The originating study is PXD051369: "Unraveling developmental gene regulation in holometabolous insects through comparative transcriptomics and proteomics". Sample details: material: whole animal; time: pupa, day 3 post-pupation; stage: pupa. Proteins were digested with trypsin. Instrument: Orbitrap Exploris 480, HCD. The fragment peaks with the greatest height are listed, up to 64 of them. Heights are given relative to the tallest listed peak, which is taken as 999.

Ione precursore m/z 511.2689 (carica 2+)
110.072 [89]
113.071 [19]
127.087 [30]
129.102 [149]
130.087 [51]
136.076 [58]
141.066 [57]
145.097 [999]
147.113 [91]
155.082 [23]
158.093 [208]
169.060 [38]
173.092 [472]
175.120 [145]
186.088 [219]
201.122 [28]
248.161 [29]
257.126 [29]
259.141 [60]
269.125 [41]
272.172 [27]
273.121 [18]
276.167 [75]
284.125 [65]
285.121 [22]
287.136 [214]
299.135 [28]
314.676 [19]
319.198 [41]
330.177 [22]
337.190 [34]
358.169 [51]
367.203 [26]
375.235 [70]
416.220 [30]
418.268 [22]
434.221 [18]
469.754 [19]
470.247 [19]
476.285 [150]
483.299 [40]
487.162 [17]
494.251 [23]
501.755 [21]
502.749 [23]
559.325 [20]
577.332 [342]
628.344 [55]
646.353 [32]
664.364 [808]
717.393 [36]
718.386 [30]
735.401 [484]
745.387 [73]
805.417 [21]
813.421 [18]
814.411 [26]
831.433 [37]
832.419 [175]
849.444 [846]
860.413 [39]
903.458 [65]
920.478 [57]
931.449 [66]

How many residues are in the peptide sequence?
The peptide is 10 residues long.

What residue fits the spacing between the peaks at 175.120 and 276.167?
The distance between the peaks is 101.047, which fits the residue mass of threonine (T), 101.048.

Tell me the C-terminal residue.
R, that is, arginine.

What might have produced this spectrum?
  TANASTTVTR | 0.99

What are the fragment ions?
a2 (145.10); b2-18 (155.08); y1-17 (158.09); b2 (173.09); y1 (175.12); int(AN) (186.09); int(TV) (201.12); int(ANA) (257.13); a3 (259.14); b3-18 (269.13); int(NAS) (273.12); y2 (276.17); b3 (287.14); a4 (330.18); b4 (358.17); y3 (375.24); y8-18(2+) (416.22); y4 (476.29); y5-18 (559.33); y5 (577.33); y6-18 (646.35); y6 (664.36); y7-18 (717.39); y7 (735.40); y8-18 (831.43); y8-17 (832.42); y8 (849.44); y9-17 (903.46); y9 (920.48)

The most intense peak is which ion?
What appears at m/z 145.097 is a2, namely the first 2 residues (TA), charge 1+, minus CO.

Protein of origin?
Uncharacterized protein (A0A8R2QXQ3), residues 1485 to 1494; number of other genes with the same peptide: 6.

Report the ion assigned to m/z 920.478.
The peak at m/z 920.478 comes from y9, that is, the last 9 residues (ANASTTVTR), charge 1+.